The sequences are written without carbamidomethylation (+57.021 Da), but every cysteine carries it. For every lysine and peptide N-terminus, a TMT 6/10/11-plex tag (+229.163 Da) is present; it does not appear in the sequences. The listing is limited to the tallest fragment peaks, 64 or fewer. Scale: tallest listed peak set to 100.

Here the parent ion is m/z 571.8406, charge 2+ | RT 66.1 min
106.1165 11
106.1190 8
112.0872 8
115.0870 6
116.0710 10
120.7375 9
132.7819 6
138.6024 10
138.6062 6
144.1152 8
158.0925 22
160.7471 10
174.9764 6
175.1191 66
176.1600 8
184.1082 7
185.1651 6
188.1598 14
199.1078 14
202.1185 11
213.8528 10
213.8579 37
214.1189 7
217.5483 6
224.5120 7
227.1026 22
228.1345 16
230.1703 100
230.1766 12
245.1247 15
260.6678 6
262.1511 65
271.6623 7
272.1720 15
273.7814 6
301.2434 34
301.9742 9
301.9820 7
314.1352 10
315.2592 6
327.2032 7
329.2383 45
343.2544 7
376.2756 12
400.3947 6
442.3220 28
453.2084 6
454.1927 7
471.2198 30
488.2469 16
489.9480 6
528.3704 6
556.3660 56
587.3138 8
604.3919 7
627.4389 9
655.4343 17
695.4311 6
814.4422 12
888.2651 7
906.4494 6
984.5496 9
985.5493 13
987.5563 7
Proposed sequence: VINVPESR
Probability correct: 0.99
Mods: only the fixed ones
Formula: C47[13C]4H88N13[15N]O15
Calculated mass: 1141.6658 Da
Mass error: +0.7 ppm
Share of listed intensity explained: 63%
From protein: Pre-rRNA-processing protein TSR1 homolog (Tsr1, Q9VP47)
Location: 565-572
Peptide ends: one end was not made by the enzyme
Labelled peaks: 112.0872 -> immonium R-NH3, 158.0925 -> y1-NH3, 175.1191 -> y1, 199.1078 -> int(PE-CO), 214.1189 -> int(NV), 227.1026 -> int(PE), 228.1345 -> int(IN), 230.1703 -> tag ion, 245.1247 -> y2-NH3, 262.1511 -> y2, 301.2434 -> a1, 314.1352 -> int(PES), 327.2032 -> int(INV), 329.2383 -> b1, 442.3220 -> b2, 471.2198 -> y4-NH3, 488.2469 -> y4, 528.3704 -> a3, 556.3660 -> b3, 587.3138 -> y5, 627.4389 -> a4, 655.4343 -> b4, 814.4422 -> y7

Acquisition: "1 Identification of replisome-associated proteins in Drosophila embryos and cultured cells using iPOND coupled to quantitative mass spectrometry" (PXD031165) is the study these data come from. Material from Drosophila melanogaster was analysed. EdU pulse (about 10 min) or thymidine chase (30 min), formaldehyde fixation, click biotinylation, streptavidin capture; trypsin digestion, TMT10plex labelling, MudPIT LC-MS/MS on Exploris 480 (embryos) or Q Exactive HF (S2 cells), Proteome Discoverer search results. Recorded for this sample: material: whole embryos; time: 3-5 h after egg laying (post-MZT); extract: iPOND streptavidin pull-down of EdU-labelled nascent chromatin; multiplexed conditions: EdU pulse and thymidine chase replicates. Digestion enzyme: trypsin. MS2 fragmentation method: HCD.